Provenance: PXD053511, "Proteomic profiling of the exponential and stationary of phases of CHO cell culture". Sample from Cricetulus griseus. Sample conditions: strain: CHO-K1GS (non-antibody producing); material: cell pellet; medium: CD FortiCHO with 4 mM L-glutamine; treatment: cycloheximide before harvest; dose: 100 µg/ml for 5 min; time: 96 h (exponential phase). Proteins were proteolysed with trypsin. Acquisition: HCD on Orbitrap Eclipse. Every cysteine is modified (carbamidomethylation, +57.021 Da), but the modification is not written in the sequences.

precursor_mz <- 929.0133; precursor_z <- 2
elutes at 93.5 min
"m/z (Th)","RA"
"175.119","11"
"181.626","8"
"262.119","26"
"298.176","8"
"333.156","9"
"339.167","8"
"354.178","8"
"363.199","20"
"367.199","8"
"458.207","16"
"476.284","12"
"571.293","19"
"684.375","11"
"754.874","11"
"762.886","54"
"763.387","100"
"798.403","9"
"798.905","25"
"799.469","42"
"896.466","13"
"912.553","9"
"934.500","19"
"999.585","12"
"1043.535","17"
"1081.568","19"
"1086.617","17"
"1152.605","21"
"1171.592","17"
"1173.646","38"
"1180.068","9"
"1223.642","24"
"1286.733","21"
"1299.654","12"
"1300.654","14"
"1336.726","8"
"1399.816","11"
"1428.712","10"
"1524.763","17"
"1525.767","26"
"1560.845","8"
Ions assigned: b3 298.176; b4 458.207; b5 571.293; b6 684.375; y7 799.469; y8 912.553; y9 999.585; y10 1086.617; y11 1173.646; y12 1286.733; y13 1399.816
Possible peptides:
  SPLCLLSSSLPLNSQLK (99%)
Mods: only the fixed ones | Monoisotopic mass: 1856.0077 Da | Precursor error: +2.3 ppm | Cleavages seen: 8 of 16 | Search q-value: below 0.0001 | Protein's organism: Cricetulus griseus | Stretches of unproven order: S1-L3, P11-K17
Another precursor seems to contribute: AYSEALAAFGNGALFVEK (2+), giving y9 934.500; y10 1081.568; y11 1152.605; y12 1223.642; y13 1336.726